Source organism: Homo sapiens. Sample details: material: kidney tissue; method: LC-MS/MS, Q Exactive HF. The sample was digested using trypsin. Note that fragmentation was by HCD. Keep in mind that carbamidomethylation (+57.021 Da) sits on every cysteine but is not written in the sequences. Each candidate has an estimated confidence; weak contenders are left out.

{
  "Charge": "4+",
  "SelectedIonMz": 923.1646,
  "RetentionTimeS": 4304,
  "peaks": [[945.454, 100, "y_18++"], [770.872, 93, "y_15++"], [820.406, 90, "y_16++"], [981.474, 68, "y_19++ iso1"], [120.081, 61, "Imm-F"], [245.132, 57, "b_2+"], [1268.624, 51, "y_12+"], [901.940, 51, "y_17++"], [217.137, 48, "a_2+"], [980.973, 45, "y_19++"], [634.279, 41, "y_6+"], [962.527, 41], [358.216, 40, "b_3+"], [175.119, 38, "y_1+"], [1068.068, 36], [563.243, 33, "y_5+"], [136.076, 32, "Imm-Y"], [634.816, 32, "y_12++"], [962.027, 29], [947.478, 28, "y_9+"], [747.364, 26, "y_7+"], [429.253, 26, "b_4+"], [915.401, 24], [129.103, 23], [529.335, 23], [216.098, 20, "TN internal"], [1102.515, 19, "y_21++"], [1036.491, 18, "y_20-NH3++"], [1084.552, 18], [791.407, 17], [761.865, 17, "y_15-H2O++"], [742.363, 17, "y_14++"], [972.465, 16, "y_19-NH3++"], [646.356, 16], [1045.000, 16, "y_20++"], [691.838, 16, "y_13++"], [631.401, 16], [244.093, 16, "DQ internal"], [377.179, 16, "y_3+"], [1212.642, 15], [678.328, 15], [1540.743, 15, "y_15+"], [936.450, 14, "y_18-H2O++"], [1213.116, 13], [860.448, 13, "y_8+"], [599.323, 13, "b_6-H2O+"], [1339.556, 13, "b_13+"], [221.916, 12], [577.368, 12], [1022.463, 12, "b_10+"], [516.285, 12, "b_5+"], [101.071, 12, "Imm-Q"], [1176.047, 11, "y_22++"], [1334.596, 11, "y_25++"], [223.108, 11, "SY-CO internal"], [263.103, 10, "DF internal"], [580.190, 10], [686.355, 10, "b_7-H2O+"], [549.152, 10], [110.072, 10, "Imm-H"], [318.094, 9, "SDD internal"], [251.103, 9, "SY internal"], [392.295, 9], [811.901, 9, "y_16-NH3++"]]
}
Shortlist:
* MLLASTSSCASDDFDQASYVGTNPSHSLLAGESDR [99%]
Modifications: only the fixed ones
Theoretical neutral mass: 3688.6257 Da
Explained intensity: 80%
Source protein: Pleckstrin homology-like domain family B member 2 (PHLDB2, Q86SQ0)
Protein's organism: Homo sapiens
Precursor neutral mass: 3688.629 Da